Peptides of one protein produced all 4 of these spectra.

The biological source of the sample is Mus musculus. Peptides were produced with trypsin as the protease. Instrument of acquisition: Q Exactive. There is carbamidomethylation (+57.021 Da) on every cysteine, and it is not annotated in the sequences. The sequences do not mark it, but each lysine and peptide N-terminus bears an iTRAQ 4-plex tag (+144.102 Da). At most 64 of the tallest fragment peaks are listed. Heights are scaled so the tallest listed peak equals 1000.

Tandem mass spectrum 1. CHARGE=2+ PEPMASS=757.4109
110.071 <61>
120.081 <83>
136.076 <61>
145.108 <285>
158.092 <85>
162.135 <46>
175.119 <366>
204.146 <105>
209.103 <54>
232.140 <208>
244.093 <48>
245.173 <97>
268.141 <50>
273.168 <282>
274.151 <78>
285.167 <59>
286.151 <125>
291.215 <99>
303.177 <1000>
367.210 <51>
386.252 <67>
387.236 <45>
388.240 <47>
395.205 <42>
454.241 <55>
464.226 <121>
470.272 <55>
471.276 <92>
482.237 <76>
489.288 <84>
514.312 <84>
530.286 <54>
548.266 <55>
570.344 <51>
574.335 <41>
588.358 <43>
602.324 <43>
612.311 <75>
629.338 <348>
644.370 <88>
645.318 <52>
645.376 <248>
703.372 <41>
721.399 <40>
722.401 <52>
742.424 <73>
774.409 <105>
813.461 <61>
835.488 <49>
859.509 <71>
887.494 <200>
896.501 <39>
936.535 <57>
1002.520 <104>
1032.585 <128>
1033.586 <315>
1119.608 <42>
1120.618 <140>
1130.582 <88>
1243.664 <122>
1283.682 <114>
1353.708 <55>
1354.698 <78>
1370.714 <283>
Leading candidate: SYSPTLFAQTVR, 99%
Ion assignments: [(120.081, "Imm-F"), (136.076, "Imm-Y"), (145.108, "intact tag"), (158.092, "y1-NH3"), (175.119, "y1"), (204.146, "a1"), (232.140, "b1"), (367.210, "a2"), (395.205, "b2"), (454.241, "a3"), (464.226, "b3-H2O"), (482.237, "b3"), (574.335, "y5"), (721.399, "y6"), (1032.585, "y9"), (1119.608, "y10")]

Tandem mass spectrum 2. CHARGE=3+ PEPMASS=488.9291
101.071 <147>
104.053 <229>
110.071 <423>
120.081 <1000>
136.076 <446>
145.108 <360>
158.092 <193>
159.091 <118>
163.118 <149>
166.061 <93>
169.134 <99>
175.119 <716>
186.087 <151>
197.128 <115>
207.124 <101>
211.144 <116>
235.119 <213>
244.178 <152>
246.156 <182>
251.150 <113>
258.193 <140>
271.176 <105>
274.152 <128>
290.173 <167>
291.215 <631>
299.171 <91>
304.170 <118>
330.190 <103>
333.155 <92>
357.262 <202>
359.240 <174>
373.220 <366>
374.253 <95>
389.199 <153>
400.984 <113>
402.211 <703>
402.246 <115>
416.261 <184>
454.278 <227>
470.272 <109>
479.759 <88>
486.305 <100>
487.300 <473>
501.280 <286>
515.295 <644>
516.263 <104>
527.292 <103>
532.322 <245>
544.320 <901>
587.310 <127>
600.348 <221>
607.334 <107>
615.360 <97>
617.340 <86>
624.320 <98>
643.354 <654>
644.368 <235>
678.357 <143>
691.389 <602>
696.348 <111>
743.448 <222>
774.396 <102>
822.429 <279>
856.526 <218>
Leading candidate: EAGLQMFGQLAR, 99%
Ion assignments: [(101.071, "Imm-Q"), (104.053, "Imm-M"), (120.081, "Imm-F"), (145.108, "intact tag"), (158.092, "y1-NH3"), (175.119, "y1"), (186.087, "internal GQ"), (246.156, "y2"), (274.152, "b1"), (299.171, "internal GLQ"), (333.155, "internal FGQ"), (359.240, "y3"), (402.211, "b3"), (470.272, "y4-NH3"), (487.300, "y4"), (515.295, "b4"), (527.292, "y5-NH3"), (544.320, "y5"), (615.360, "a5"), (643.354, "b5"), (691.389, "y6"), (774.396, "b6"), (822.429, "y7")]

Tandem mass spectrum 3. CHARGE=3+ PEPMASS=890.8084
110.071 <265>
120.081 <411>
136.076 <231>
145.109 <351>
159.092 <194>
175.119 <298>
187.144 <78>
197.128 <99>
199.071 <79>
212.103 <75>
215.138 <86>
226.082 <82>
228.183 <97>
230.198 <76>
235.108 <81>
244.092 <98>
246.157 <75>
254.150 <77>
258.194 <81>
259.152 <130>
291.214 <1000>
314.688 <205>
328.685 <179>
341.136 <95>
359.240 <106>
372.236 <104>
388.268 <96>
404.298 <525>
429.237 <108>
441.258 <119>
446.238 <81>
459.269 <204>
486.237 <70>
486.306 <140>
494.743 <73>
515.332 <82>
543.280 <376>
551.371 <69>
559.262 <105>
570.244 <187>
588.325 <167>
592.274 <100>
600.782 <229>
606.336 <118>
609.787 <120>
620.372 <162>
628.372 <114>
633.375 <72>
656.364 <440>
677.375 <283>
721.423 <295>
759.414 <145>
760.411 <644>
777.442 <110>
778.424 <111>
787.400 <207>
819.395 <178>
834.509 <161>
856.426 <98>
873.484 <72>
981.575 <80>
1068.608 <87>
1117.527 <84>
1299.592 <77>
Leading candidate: FHNIMSNETIGTLSFLTSEIK, 99%
Ion assignments: [(110.071, "Imm-H"), (120.081, "Imm-F"), (145.109, "intact tag"), (187.144, "internal TI-CO"), (197.128, "internal TI-H2O"), (215.138, "internal TI"), (226.082, "internal NE-H2O"), (235.108, "internal SF"), (244.092, "internal NE"), (291.214, "y1"), (328.685, "b4++"), (404.298, "y2"), (429.237, "b2"), (486.237, "b7-NH3++"), (494.743, "b7++"), (515.332, "y3-H2O"), (543.280, "b3"), (559.262, "b8++"), (600.782, "b9-H2O++"), (609.787, "b9++"), (620.372, "y4"), (628.372, "a4"), (656.364, "b4"), (721.423, "y5"), (759.414, "a5"), (777.442, "y13++"), (787.400, "b5"), (834.509, "y6"), (856.426, "b6-H2O"), (981.575, "y7"), (1068.608, "y8"), (1117.527, "b8")]

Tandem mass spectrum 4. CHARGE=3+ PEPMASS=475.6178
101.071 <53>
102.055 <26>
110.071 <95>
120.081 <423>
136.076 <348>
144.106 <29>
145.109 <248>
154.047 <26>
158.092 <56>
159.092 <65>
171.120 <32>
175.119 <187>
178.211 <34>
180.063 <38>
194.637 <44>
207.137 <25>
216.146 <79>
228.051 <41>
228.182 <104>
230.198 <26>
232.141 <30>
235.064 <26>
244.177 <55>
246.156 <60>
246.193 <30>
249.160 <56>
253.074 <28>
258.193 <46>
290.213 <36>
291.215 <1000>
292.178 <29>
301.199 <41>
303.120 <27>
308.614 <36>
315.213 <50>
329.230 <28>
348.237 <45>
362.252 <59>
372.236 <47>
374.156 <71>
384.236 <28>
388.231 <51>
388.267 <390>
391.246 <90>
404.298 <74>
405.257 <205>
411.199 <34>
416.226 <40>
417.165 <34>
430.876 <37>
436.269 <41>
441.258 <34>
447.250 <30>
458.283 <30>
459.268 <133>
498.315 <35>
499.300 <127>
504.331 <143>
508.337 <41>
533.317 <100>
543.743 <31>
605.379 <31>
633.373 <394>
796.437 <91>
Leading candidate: VFLEYIQPK, 99%
Ion assignments: [(101.071, "Imm-Q"), (102.055, "Imm-E"), (120.081, "Imm-F"), (136.076, "Imm-Y"), (145.109, "intact tag"), (194.637, "y2++"), (244.177, "b1"), (291.215, "y1"), (388.231, "y5-NH3++"), (388.267, "y2"), (391.246, "b2"), (498.315, "y3-H2O"), (499.300, "y3-NH3"), (504.331, "b3"), (605.379, "a4"), (633.373, "b4"), (796.437, "b5")]

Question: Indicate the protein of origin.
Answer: Ubiquitin conjugation factor E4 A (Ube4a, E9Q735).

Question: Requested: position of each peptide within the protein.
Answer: VFLEYIQPK (309-317), EAGLQMFGQLAR (795-806), FHNIMSNETIGTLSFLTSEIK (807-827), SYSPTLFAQTVR (900-911).

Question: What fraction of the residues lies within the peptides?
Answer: 54 of the 1028 residues, or 5%.